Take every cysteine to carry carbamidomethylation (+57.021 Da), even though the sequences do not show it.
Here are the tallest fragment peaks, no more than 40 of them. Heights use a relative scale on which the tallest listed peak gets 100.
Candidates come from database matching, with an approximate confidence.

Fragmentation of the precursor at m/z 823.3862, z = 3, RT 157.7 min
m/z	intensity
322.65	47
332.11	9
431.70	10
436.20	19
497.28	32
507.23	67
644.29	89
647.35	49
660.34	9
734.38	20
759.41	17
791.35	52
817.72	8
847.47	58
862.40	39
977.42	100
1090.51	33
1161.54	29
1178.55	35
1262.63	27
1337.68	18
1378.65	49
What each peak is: 436.20 [y3], 507.23 [y4], 644.29 [y5], 322.65 [y5++], 791.35 [y6], 862.40 [y7], 431.70 [y7++], 977.42 [y8], 1090.51 [y9], 1161.54 [y10], 647.35 [b5], 734.38 [b6], 847.47 [b7], 1178.55 [b10], 1378.65 [b12], 332.11 [int(TDD)]
Candidate: RVEYVSITDDEALDAFHATCR (prob. 0.75); alternatively RVEYVSITDDEAIDAFHATCR (prob. 0.25)
These differ only by I and L, which have the same mass.
Precursor neutral mass: 2467.137 Da

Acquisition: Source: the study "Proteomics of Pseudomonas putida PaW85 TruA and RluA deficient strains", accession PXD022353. In terms of species, the sample is from Pseudomonas putida KT2440. Conditions of this sample: strain: PaW85 (KT2440 isogenic); material: whole cells; genotype: wild type; medium: M9 glucose + casamino acids; time: mid-log phase. Peptides were produced with trypsin as the protease. Acquisition instrument: LTQ Orbitrap XL.